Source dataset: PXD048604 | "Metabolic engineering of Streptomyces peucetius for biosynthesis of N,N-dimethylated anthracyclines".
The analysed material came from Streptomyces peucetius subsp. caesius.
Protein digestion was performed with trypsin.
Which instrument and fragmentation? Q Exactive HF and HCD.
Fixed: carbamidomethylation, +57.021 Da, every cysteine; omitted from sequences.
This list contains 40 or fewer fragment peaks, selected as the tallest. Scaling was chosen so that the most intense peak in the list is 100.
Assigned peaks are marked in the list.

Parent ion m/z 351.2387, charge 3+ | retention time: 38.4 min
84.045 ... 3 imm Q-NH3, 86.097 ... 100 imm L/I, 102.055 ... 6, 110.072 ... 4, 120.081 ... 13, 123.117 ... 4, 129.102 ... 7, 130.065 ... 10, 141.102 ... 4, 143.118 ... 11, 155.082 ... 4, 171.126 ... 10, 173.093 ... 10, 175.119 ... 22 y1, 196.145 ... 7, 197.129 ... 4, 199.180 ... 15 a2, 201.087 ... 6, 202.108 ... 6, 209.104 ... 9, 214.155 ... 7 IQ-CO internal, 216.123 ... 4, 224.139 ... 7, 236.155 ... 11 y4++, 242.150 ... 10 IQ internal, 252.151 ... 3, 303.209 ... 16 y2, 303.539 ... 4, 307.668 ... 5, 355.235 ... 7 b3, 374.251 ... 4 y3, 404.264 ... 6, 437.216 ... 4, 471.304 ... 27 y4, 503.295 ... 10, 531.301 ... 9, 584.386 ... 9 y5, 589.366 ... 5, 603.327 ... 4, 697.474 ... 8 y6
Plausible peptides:
* IIQLLPAKR (almost certain, 99%)
Chemical formula: C49H90N14O11
Share of listed intensity explained: 58%
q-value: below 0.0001
Observed mass: 1050.694 Da
Residues whose order the peaks leave open: I1-Q3